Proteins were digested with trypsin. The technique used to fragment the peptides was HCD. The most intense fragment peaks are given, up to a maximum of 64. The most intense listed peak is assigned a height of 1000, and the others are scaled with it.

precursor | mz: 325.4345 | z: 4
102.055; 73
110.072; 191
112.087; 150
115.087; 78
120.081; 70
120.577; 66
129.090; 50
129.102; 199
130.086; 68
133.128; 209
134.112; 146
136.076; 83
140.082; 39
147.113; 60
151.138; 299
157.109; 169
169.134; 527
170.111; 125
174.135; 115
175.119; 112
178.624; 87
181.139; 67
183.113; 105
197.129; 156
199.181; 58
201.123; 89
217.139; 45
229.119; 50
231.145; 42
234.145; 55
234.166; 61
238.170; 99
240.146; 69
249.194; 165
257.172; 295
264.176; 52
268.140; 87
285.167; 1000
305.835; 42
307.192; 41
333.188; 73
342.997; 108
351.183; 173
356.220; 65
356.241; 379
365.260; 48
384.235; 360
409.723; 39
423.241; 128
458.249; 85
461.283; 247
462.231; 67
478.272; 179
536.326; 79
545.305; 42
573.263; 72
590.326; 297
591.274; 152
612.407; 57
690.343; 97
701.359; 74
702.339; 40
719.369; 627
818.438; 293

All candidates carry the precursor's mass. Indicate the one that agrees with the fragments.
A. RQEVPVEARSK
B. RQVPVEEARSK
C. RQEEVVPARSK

Candidate B, RQVPVEEARSK.

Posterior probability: 99%
Identified fragments: 102.055 is imm E, 112.087 is imm R-NH3, 129.102 is y1-H2O, 130.086 is y1-NH3, 147.113 is y1, 169.134 is VP-CO internal, 197.129 is VP internal, 201.123 is VE-CO internal, 229.119 is VE internal, 231.145 is y4(2+), 234.145 is y2, 257.172 is a2, 268.140 is b2-NH3, 285.167 is b2, 305.835 is y8(3+), 351.183 is y6-H2O(2+), 356.241 is a3, 384.235 is b3, 409.723 is y7(2+), 458.249 is y8(2+), 461.283 is y4, 590.326 is y5, 701.359 is y6-H2O, 702.339 is y6-NH3, 719.369 is y6, 818.438 is y7